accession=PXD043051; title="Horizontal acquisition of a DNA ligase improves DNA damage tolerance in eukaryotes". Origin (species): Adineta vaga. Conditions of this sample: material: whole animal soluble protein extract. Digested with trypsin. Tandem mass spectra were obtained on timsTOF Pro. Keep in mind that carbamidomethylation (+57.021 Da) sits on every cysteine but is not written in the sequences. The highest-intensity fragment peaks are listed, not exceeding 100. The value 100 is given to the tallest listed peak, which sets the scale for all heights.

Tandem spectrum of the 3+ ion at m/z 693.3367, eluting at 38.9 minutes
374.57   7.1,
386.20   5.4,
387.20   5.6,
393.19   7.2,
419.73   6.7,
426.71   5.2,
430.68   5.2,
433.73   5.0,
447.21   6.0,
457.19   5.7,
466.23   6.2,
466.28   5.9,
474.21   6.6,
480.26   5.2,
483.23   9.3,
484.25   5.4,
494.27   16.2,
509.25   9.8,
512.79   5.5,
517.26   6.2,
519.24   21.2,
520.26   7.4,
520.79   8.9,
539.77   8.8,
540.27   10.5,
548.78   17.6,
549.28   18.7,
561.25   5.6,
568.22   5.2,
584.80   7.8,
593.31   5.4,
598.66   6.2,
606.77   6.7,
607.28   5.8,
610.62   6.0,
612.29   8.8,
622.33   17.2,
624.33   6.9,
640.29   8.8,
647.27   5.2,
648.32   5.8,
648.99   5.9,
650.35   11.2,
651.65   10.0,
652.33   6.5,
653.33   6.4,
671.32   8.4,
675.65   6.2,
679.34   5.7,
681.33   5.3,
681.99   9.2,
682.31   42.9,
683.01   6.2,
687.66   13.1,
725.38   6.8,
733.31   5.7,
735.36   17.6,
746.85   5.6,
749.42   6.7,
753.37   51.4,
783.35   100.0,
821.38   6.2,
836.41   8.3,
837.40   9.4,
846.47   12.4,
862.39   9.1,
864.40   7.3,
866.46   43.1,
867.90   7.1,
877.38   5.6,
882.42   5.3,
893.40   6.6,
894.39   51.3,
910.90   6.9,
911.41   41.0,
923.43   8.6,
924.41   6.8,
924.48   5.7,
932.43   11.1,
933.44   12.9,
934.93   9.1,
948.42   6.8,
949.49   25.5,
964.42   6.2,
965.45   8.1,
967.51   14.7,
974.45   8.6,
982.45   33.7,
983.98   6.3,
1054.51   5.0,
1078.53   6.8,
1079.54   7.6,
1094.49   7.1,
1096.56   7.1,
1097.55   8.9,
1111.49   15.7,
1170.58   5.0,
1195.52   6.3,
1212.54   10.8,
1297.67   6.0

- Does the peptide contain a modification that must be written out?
  No modification to report.

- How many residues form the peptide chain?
  A total of 18 residues.

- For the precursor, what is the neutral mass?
  With 1.00728 as the proton mass, (m/z − 1.00728) × 3 = 2076.988 Da.

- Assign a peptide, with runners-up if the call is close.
  ITAAHQMLTEAQTYDEQK
Chance of being right: 99%
Next best: none found

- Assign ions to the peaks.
  783.35 y6, 753.37 b7, 894.39 y7-NH3, 866.46 b8, 682.31 y5, 911.41 y7, 982.45 y8, 949.49 b9-H2O, 519.24 y4, 549.28 b10++ iso1, 548.78 b10++, 735.36 b7-H2O, 622.33 b6, 494.27 b5, 1111.49 y9, 967.51 b9, 687.66 parent-NH3+++, 932.43 y16++, 1212.54 y10, 540.27 b10-H2O++ iso1, 539.77 b10-H2O++, 923.43 y16-H2O++, 974.45 y17-NH3++, 1079.54 b10-H2O iso1, 725.38 a7, 1078.53 b10-H2O, 606.77 y10++, 893.40 y7-H2O, 1195.52 y10-NH3, 447.21 y7-H2O++, 648.32 b12++, 484.25 b9++, 386.20 y3-H2O, 433.73 b8++

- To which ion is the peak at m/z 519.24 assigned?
  The identity of the m/z 519.24 peak is y4: the last 4 residues (DEQK), charge 1+.

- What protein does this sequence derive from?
  MIT domain-containing protein (XAT740_LOCUS14246, A0A814ID60, Adineta ricciae), residues 82 to 99; it is shared, with other genes numbering 5.

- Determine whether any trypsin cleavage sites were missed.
  Missed sites: 0.